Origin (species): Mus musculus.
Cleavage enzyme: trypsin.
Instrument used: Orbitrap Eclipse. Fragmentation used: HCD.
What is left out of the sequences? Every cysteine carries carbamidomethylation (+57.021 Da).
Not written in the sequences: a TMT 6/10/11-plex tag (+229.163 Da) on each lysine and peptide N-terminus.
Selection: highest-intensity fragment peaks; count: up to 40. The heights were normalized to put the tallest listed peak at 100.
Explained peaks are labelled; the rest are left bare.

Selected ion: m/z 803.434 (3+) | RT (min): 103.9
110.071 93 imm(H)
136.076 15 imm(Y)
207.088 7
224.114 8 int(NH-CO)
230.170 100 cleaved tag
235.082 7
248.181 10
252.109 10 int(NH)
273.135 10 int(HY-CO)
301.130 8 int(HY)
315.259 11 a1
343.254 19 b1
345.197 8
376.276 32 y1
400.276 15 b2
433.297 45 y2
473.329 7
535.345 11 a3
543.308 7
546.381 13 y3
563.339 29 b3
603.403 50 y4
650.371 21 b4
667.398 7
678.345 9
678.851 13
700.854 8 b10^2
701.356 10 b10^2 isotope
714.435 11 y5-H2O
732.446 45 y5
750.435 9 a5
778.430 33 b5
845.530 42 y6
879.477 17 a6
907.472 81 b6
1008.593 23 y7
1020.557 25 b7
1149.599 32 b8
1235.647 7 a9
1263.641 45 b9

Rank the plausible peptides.
1. LGYSQEIENHYIEGLGK, 99%

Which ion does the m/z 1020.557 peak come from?
Assignment for m/z 1020.557: b7, i.e. the first 7 residues (LGYSQEI), charge 1+.

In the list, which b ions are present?
b1, b2, b3, b4, b5, b6, b7, b8, b9 and b10.

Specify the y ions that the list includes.
y1, y2, y3, y4, y5, y6 and y7.